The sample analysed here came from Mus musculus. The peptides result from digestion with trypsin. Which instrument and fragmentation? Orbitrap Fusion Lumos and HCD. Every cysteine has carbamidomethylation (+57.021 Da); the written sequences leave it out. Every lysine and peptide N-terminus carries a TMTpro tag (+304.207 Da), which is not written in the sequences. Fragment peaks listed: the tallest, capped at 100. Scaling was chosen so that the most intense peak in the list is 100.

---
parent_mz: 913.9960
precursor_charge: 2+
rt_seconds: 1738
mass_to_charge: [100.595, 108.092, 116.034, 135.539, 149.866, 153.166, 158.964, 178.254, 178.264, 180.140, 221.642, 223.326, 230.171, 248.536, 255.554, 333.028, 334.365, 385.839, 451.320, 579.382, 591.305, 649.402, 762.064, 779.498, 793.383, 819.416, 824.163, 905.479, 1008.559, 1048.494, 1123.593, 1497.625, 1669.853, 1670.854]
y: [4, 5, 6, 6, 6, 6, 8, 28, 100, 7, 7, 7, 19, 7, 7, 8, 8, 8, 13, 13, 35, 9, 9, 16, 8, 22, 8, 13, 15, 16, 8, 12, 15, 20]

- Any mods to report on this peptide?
  None to report.

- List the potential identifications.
  1. NGDIDNDTVQK: 99%

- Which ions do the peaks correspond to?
  - b3, 591.31
- b5, 819.42
- y4, 779.50
- b7, 1048.49
- y6, 1008.56
- y2, 579.38
- y1, 451.32
- prec-NH3 2+, 905.48
- y7, 1123.59

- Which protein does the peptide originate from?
  ATP-dependent 6-phosphofructokinase, platelet type (Pfkp, Q9WUA3), residues 150 to 160.

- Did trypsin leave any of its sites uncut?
  No.

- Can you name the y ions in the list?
  y1, y2, y4, y6 and y7.

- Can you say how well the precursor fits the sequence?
  Calculated m/z: 913.9906; error: +5.9 ppm.